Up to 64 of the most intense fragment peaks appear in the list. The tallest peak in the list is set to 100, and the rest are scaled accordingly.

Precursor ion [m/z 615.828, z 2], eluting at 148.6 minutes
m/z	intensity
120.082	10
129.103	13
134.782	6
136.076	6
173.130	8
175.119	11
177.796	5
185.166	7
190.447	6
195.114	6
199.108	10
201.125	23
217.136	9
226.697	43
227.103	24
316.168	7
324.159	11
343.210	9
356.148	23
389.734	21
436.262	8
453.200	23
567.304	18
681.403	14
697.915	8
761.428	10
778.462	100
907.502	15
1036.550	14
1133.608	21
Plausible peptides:
1) PPEEPPLQPAR (firm, 99%)
PTMs: none | Chemical formula: C55H87N15O17 | Monoisotopic mass: 1229.6404 Da | Matched intensity: 68% | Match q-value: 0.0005 | Source protein: Ribosome biogenesis protein BOP1 (BOP1, Q14137) | Position in protein: 504-514 | Measured neutral mass: 1229.641 Da | Order not shown by the fragments: P6-Q8, P9-A10
Interpreted peaks: y(7) (778.462) | internal PE (227.103) | internal PEE (356.148) | b(4) (453.200) | y(7)++ (389.734) | y(10) (1133.608) | y(10)++ (567.304) | y(8) (907.502) | y(6) (681.403) | y(9) (1036.550) | y(1) (175.119) | b(3) (324.159) | internal PE-CO (199.108) | y(7)-NH3 (761.428) | y(3) (343.210) | b(2) (195.114)

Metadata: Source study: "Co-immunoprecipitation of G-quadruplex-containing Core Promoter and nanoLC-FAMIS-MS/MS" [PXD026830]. organism=Homo sapiens. Conditions of this sample: strain: HEK293T; material: nuclear extract; extract: pull-down with biotinylated G4-containing core promoter DNA; treatment: vehicle (DMSO). The sample was digested using trypsin. The peptide ions were fragmented by HCD; the mass spectrometer was Orbitrap Exploris 480.